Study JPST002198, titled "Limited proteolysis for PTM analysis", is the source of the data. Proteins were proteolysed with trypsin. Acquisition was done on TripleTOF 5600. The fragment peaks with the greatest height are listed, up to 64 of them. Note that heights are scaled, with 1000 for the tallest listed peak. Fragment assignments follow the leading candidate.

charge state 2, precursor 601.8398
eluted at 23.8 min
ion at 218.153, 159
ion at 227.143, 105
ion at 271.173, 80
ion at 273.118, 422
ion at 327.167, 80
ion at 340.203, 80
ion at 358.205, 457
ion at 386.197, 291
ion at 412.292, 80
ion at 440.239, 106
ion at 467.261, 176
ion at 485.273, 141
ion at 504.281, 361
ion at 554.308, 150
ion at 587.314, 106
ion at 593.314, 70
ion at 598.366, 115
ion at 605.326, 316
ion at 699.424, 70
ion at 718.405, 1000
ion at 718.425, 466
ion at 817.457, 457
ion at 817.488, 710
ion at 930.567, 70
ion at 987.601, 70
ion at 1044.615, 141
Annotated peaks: y(2) +AK 218.153 | y(6) 504.281 | y(7) +T 605.326 | y(8) +L 718.405 | y(9) +V 817.488 | y(10) +I 930.567 | y(11) +G 987.601 | y(12) +G 1044.615 | b(4) 273.118 | b(5) +I 386.197 | b(6) +V 485.273 | b(7) +L 598.366 | y(7)-H2O 587.314 | b(6)-H2O 467.261
Leading candidate: SAGGIVLTGSAAAK, probability 0.99
Modifications: none | Formula: C51H91N15O18 | Theoretical neutral mass: 1201.6667 Da | Error: -1.3 ppm | Backbone bonds with an ion: 8 of 13 | Precursor neutral mass: 1201.665 Da